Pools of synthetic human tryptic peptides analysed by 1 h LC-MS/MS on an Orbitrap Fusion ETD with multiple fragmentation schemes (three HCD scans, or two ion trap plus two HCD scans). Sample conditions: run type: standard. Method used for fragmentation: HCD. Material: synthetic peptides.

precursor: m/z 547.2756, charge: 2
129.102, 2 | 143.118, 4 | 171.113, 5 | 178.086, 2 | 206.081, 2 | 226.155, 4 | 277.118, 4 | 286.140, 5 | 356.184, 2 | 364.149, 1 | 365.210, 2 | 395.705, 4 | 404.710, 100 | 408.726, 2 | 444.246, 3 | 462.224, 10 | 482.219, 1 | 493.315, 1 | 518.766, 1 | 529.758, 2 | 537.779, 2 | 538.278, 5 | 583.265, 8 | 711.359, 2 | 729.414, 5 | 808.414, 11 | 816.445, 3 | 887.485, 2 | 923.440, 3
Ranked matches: {"GLDPKTC[Carbamidomethyl]FR": "near certain, 99%"}
Theoretical neutral mass: 1092.5386 Da; Intensity explained: 81%; Precursor neutral mass: 1092.537 Da; Residues whose order the peaks leave open: C7-R9
Matched peaks: 482.219 -> y3 +C[Carbamidomethyl]FR, 583.265 -> y4 +T, 711.359 -> y5 +K, 356.184 -> y5^2, 808.414 -> y6 +P, 404.710 -> y6^2, 923.440 -> y7 +D, 462.224 -> y7^2, 518.766 -> y8^2 +L, 171.113 -> b2 +GL, 286.140 -> b3 +D, 395.705 -> y6-H2O^2, 143.118 -> a2, 226.155 -> PK internal